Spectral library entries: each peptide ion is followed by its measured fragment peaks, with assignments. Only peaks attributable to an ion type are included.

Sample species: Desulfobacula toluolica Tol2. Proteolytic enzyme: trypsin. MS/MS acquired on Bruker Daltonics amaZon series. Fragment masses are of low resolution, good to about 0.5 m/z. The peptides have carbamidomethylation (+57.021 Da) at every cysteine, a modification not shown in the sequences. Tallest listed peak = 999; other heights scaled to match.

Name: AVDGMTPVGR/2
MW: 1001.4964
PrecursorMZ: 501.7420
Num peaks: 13
315.13 71 a4+
331.05 22 y3+
428.24 553 y4+
446.21 21 a5+
474.14 295 b5+
492.74 899 precursor-H2O++
529.25 999 y5+
557.27 119 b6-H2O+
575.16 326 b6+
660.25 42 y6+
717.33 158 y7+
814.34 117 y8-H2O+
832.28 590 y8+
Certainty: 0.99

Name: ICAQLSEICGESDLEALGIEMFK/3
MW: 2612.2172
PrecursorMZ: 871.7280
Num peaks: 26
294.07 67 y2+
345.20 32 b3+
425.23 427 y3+
554.28 652 y4+
586.29 91 b5+
667.33 217 y5+
724.41 999 y6+
788.53 89 b14++
802.44 116 b7+
837.60 181 y7+
853.82 135 b15++
889.30 283 b16++
908.48 130 y8+
915.44 216 b8+
945.49 739 b17++
962.01 29 y17-H2O++
1014.36 30 y18++
1030.83 475 b19++
1037.73 31 y9+
1085.94 27 b20-H2O++
1095.00 482 b20++
1234.13 151 b22++
1261.56 165 b11+
1348.61 34 b12+
1946.86 731 b18+
2320.19 183 b21+
Certainty: 0.99